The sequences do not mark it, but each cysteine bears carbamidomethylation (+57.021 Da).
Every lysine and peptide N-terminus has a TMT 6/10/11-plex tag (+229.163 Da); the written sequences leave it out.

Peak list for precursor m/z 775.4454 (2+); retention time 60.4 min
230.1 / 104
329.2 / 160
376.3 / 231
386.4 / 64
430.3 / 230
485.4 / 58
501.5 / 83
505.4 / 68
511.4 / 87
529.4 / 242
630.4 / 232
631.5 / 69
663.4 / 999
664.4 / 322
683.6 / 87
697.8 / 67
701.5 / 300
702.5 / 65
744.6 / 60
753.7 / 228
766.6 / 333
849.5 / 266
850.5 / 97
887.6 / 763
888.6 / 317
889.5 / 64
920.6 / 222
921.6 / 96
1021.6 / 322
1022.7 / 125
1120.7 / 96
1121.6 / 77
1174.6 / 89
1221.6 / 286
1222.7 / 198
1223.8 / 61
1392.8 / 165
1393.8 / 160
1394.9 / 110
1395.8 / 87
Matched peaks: 376.3 y1; 505.4 y2; 663.4 y4; 849.5 y6; 920.6 y7; 1021.6 y8; 1120.7 y9; 1221.6 y10; 329.2 b1; 430.3 b2; 529.4 b3; 630.4 b4; 701.5 b5; 887.6 b7; 1174.6 b10; 511.4 b3-H2O; 683.6 b5-H2O; 501.5 a3; 744.6 a6; 766.6 p-H2O(2+); 631.5 b4 13C; 664.4 y4 13C; 702.5 b5 13C; 850.5 y6 13C; 888.6 b7 13C; 921.6 y7 13C; 1022.7 y8 13C; 1121.6 y9 13C; 1222.7 y10 13C
Interpretation: VTVTAADGTEK
Probability: 99%
Chemical formula: C61[13C]8H118N14[15N]2O23
Explained intensity: 85%
Bonds covered: 8 of 10

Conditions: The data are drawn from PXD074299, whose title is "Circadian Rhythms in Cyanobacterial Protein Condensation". Species: Synechococcus elongatus PCC 7942 = FACHB-805. Conditions of this sample: strain: PCC 7942; time: dawn; extract: insoluble pellet fraction. The proteins had been digested by trypsin. The measurements used Orbitrap Fusion Lumos as the mass spectrometer and CID for fragmentation. Fragment masses are of low resolution, good to about 0.5 m/z.